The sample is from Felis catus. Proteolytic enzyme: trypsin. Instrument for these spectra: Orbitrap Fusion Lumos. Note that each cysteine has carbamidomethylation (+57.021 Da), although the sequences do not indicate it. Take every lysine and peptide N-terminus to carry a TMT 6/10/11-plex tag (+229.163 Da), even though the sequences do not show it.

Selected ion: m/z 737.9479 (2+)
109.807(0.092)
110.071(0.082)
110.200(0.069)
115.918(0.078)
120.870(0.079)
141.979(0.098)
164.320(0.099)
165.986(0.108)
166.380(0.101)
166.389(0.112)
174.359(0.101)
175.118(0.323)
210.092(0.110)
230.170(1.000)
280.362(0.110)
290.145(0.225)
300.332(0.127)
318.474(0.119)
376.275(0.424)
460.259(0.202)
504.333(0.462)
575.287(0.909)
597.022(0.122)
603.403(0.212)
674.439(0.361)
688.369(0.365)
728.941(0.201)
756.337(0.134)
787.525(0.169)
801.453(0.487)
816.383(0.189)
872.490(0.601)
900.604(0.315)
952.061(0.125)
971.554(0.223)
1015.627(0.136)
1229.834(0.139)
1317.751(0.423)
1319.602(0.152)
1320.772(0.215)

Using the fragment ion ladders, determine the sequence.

With m/z 737.9479 and charge 2+, the precursor has a neutral mass of 1473.881 Da.

Here is the y series, read from the C-terminus and starting from water plus a proton (19.018):
y1 376.275: +357.257 = K(+229.16)
y2 504.333: +128.058 = Q
y3 603.403: +99.070 = V
y4 674.439: +71.036 = A
y5 787.525: +113.086 = L/I
y6 900.604: +113.079 = L/I
y7 1015.627: +115.023 = D
Intact peptide (MH+) less the final y ion: 459.26 = a gap that fits E + T, or M + V, after taking off the terminal +229.16 (order open)

b ladder from the N-terminus, baseline proton = 1.007:
b2 460.259: +459.252 = a gap that fits E + T, after taking off the terminal +229.16 (order open)
b3 575.287: +115.028 = D
b4 688.369: +113.082 = L/I
b5 801.453: +113.084 = L/I
b6 872.490: +71.037 = A
b7 971.554: +99.064 = V
Difference between MH+ less water and the last b ion: 485.32 = a gap that fits K(+229.16) + Q (order open)

Putting the steps together: [459.252 Da]DLLAVQK. This is not a full sequence. Mass does not tell L from I, so L stands for either.

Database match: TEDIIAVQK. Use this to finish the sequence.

[TMT6plex]-TE weighs 459.253, for the gap of 459.252.
The peptide's calculated mass is 1473.881 Da.

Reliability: confident, 99%
Ion assignments: tag ion at 230.170, b3 at 575.287, b6 at 872.490, b5 at 801.453, y2 at 504.333, y1 at 376.275, b4 at 688.369, y4 at 674.439, y6 at 900.604, b7 at 971.554, y3 at 603.403, b2 at 460.259, parent-H2O++ at 728.941, y5 at 787.525, y7 at 1015.627